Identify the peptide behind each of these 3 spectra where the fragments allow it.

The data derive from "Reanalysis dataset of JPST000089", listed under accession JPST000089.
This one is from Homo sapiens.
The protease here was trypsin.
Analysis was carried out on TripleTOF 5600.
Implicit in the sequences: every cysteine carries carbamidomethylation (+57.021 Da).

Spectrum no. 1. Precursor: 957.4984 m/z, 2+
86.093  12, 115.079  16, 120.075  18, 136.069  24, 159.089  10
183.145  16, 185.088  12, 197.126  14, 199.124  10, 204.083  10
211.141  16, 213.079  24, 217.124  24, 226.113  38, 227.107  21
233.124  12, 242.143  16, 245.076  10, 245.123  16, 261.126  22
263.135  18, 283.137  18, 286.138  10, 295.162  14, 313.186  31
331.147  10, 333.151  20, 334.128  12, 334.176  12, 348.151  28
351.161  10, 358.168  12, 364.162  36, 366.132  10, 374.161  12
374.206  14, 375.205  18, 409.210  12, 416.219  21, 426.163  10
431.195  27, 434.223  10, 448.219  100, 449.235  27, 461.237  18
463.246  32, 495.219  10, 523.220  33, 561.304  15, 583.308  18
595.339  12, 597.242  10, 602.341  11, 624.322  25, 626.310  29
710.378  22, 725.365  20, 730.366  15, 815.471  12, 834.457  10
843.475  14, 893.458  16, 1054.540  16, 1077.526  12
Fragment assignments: none made
Call: unknown

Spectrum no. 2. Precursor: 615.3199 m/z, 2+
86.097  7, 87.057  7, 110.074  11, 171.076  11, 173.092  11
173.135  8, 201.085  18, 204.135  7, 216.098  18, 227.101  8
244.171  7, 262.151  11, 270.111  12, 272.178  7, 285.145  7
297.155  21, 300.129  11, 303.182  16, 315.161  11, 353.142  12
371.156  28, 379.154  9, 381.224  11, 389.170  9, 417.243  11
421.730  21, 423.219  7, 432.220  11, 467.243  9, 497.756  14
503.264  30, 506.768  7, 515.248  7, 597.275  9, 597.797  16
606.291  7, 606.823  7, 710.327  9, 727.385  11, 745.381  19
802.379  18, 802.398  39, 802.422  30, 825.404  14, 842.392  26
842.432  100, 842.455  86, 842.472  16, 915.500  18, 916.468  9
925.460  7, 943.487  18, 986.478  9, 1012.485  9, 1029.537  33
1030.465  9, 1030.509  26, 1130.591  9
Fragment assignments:
y6	745.38
y7	802.40
y8	915.50
y9	1029.54
y10	1130.59
b3	315.16
b7	727.39
b3-H2O	297.16
parent-NH3^2	606.82
imm(L/I)	86.10
Call: VTNIGNQQIDK (75%)

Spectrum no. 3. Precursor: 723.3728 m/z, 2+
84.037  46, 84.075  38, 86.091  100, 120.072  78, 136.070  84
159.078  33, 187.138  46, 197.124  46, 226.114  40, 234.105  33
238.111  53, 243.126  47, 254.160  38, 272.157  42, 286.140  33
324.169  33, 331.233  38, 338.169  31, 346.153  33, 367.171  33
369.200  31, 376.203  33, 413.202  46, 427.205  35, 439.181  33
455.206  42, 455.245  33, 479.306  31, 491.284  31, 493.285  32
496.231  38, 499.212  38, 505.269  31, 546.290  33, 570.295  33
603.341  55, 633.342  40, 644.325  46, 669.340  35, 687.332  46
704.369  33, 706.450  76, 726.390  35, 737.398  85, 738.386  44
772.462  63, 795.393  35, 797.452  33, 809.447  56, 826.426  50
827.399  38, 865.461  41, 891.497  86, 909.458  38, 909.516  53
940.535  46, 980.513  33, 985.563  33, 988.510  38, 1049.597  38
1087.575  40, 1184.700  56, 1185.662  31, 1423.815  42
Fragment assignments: none made
Call: not identified